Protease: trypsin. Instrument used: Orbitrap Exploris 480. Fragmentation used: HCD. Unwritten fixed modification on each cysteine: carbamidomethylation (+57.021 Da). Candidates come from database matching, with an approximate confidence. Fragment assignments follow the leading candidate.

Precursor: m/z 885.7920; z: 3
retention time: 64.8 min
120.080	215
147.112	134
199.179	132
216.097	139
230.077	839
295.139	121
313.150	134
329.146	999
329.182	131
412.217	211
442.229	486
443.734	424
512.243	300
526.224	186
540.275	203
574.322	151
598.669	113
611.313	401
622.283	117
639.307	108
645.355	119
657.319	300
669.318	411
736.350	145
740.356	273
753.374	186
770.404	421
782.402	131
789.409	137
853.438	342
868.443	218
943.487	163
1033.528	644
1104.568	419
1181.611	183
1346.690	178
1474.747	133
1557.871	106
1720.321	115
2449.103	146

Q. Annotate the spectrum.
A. immonium F 120.080 | y1 147.112 | internal SQ 216.097 | b2 230.077 | internal PSQ-H2O 295.139 | internal PSQ 313.150 | b3 329.146 | internal ISQ 329.182 | internal PSQV 412.217 | b4 442.229 | y9++ 443.734 | internal PGSAQA 512.243 | internal PSQVQ 540.275 | y5 574.322 | b6-H2O 639.307 | y6 645.355 | b6 657.319 | internal PSQVQE 669.318 | b7-NH3 753.374 | b7 770.404 | y8 789.409 | y9-H2O 868.443 | y18++ 943.487 | y10 1033.528 | y11 1104.568 | b11 1181.611 | y13 1346.690 | y14 1474.747

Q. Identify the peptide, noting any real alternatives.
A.
1. DNVISQIPSQVQELAFPGSAQAVEK	99%

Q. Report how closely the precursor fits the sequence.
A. Computed m/z 885.7923, giving -0.4 ppm error.